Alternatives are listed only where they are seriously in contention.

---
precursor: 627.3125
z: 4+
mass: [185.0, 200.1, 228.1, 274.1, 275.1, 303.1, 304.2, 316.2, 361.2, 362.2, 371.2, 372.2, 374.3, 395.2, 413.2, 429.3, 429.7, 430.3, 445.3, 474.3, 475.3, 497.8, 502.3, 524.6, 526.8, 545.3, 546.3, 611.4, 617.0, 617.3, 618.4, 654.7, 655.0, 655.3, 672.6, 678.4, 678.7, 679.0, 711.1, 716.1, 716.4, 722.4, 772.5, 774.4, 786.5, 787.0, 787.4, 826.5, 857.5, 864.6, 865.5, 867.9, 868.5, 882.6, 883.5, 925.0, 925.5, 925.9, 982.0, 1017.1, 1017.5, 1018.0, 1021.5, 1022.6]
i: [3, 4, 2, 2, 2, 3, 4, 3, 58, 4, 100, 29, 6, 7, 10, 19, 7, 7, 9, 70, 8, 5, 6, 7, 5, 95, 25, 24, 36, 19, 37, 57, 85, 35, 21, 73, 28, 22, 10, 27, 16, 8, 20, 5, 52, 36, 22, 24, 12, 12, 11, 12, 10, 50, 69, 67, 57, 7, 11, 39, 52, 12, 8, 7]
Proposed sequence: VRLEGNTDDRGTQEYNLALGER, 90%
PTMs: none
Chemical formula: C103H168N34O39
Calculated mass: 2505.2208 Da
Backbone bonds with an ion: 7 of 21
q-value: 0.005
Stretches of unproven order: V1-E14, E21-R22
Annotated peaks: a2 (228.1), y2 (304.2), y3 (361.2), y3 iso1 (362.2), y4 (474.3), y4 iso1 (475.3), y5 (545.3), y5 iso1 (546.3), b16+++ (617.0), b17+++ (655.0), b18+++ (678.4), b19+++ (716.1), y7 (772.5), b14++ (786.5), a8 (857.5), b15++ (867.9), b16++ (925.0), b18++ (1017.1)

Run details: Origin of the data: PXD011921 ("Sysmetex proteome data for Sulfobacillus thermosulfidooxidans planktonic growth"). Peptides were generated by digestion with trypsin. Instrument used: LTQ Orbitrap Elite. The fragment scans are low resolution (about ±0.5 m/z).